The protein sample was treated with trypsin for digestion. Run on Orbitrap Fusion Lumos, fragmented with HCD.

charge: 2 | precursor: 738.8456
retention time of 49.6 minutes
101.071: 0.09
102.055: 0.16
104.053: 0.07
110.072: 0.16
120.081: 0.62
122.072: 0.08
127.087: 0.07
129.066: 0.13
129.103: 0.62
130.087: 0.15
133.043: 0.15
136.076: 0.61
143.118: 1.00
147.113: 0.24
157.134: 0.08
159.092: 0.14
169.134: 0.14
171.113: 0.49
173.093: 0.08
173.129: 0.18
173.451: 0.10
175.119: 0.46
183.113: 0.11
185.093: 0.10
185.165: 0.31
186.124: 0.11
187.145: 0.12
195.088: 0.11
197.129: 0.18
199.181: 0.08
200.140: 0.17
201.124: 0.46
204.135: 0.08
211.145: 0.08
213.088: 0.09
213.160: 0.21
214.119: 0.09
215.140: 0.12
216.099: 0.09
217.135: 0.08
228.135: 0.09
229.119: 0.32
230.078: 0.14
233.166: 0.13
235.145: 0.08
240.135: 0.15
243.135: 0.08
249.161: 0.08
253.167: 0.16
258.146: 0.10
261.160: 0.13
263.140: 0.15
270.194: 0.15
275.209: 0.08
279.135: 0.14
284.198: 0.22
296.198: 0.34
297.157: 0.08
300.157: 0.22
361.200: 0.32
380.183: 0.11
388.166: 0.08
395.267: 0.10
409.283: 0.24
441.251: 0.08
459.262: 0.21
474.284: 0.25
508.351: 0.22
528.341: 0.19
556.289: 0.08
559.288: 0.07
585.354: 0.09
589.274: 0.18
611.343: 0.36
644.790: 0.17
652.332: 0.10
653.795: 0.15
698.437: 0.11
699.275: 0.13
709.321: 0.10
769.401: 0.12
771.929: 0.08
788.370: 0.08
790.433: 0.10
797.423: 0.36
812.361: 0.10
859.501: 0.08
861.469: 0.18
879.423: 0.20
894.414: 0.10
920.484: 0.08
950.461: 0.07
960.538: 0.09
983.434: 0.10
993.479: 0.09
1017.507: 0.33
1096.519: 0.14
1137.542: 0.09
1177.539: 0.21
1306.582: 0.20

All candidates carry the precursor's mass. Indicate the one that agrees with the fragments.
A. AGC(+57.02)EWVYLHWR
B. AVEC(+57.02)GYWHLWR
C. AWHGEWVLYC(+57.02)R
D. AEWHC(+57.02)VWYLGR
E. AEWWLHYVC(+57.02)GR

Candidate B, AVEC(+57.02)GYWHLWR. Ion types: b and y; matched: 4 for A, 12 for B, 1 for C, 1 for D and 1 for E.

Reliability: 0.99
Interpreted peaks:
| m/z | ion |
|---|---|
| 175.119 | y1 +R |
| 361.200 | y2 +W |
| 474.284 | y3 +L |
| 611.343 | y4 +H |
| 797.423 | y5 +W |
| 1017.507 | y7 +GY |
| 1177.539 | y8 +C(+57.02) |
| 589.274 | y8^2+ |
| 1306.582 | y9 +E |
| 653.795 | y9^2+ |
| 171.113 | b2 +AV |
| 300.157 | b3 +E |
| 644.790 | y9-18^2+ |
| 143.118 | a2 |
| 102.055 | immonium E |
| 110.072 | immonium H |
| 133.043 | immonium C(cam) |
| 136.076 | immonium Y |
| 159.092 | immonium W |